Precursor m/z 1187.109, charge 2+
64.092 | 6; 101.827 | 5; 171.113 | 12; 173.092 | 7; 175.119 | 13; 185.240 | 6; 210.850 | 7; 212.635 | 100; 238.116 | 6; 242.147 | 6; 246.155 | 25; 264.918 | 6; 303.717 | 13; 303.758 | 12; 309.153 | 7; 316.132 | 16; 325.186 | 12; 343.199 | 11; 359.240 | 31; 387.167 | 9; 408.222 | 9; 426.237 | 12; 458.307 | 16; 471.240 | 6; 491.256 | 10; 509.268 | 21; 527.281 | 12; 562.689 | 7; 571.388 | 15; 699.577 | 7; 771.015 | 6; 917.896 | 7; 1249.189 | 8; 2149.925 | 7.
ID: VAATTTPAM[Oxidation]AQSEEQNGVLVIAR, good
Calculated monoisotopic mass: 2372.2006 Da | Cleavages seen: 8 of 22 | Order not shown by the fragments: V1-A2, T5-V18
Matched peaks: 359.24 y3+ | 246.16 y2+ | 458.31 y4+ | 316.13 internal-PAM[Oxidation] | 571.39 y5+ | 175.12 y1+ | 171.11 b2+ | 426.24 b5-H2O+ | 325.19 b4-H2O+ | 527.28 b6-H2O+ | 343.20 b4+ | 387.17 internal-PAM[Oxidation]A | 242.15 b3+

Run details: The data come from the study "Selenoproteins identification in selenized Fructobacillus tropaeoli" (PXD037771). The sample under study is from Fructobacillus tropaeoli. Sample conditions: strain: CRL 2034; material: cell-free extract; medium: MRSf; time: 24 h growth; extract: size-exclusion chromatography selenium peak fraction, trypsin digest. Proteins were digested with trypsin. Fragment spectra were generated by HCD and measured on Q Exactive HF.